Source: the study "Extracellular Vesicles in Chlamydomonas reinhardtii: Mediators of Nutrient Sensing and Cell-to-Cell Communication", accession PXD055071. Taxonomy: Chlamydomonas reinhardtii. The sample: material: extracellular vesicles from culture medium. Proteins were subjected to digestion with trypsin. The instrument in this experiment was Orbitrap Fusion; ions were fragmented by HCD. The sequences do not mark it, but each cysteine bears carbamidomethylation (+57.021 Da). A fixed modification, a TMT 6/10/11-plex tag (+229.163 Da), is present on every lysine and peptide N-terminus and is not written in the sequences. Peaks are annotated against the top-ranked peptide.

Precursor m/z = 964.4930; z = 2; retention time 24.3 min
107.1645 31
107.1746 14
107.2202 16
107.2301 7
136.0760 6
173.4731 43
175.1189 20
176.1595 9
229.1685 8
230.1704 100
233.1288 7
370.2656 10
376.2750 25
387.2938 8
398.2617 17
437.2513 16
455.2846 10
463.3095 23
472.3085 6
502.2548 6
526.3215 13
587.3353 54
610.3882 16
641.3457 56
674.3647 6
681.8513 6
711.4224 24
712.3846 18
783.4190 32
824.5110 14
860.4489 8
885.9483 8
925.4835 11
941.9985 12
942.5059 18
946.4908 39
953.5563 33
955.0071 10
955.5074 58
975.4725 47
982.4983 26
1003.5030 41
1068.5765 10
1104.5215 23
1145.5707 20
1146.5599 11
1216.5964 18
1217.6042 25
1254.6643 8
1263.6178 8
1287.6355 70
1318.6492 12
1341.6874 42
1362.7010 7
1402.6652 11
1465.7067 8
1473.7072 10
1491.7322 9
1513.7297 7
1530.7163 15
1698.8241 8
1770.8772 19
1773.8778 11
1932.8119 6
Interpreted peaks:
imm Y	136.0760
y1	175.1189
cleaved tag	230.1704
a2	370.2656
b2	398.2617
y3	437.2513
b3	455.2846
b4	526.3215
b5	641.3457
b6	712.3846
b7	783.4190
y7	925.4835
b8	946.4908
y8	982.4983
b9	1003.5030
y9	1145.5707
y10	1216.5964
y10 13C	1217.6042
b11	1263.6178
y11	1287.6355
b12	1362.7010
y12	1402.6652
y13	1473.7072
b13	1491.7322
y14	1530.7163
Interpretation: PAGADAAYGPYVEYVR (prob. 99%)
Formula: C86[13C]4H131N20[15N]O26
Theoretical neutral mass: 1926.9679 Da
Mass error: +1.9 ppm
Explained intensity: 47%
Bonds covered: 12 of 15
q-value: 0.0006
Source protein: Uncharacterized protein (CHLRE_02g103300v5, A0A2K3E2F5)
Species: Chlamydomonas reinhardtii
Measured neutral mass: 1926.971 Da
Order not fixed by the main ion series: P1-A2, P10-Y11, Y14-V15